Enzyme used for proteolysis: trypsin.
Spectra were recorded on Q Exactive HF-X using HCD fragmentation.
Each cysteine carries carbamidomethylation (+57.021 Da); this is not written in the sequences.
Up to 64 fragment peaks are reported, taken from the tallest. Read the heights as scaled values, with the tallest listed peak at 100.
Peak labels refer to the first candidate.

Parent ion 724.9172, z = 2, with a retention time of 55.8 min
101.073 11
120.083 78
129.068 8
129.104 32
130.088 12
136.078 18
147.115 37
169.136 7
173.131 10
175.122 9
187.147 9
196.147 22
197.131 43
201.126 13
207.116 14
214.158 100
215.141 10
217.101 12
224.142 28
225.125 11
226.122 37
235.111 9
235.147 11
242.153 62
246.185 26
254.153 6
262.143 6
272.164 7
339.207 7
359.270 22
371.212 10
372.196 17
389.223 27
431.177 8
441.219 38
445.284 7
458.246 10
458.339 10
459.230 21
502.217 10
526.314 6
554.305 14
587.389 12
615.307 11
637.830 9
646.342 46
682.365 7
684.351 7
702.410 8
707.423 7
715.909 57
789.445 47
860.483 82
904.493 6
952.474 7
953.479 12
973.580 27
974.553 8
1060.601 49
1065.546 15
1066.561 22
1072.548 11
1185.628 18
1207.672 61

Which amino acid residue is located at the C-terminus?
The residue is lysine (K).

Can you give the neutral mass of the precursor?
Neutral mass: 1447.820 Da; formula: (m/z − 1.00728) × 2.

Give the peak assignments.
147.115 (y1); 246.185 (y2); 359.270 (y3); 458.339 (y4); 587.389 (y5); 702.410 (y6); 789.445 (y7); 860.483 (y8); 1060.601 (y10); 1207.672 (y11); 242.153 (b2); 389.223 (b3); 129.104 (y1-H2O); 130.088 (y1-NH3); 224.142 (b2-H2O); 225.125 (b2-NH3); 371.212 (b3-H2O); 372.196 (b3-NH3); 458.246 (b4-H2O); 459.230 (b4-NH3); 1072.548 (b10-H2O); 1185.628 (b11-H2O); 101.073 (a1); 214.158 (a2); 715.909 (precursor-H2O++); 173.131 (int SL-CO); 201.126 (int SL); 207.116 (int FS-CO); 217.101 (int FS-H2O); 235.111 (int FS); 254.153 (int SLA-H2O); 272.164 (int SLA); 120.083 (F immonium)

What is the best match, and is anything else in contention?
QLFSLASDEVIVK
Confidence: secure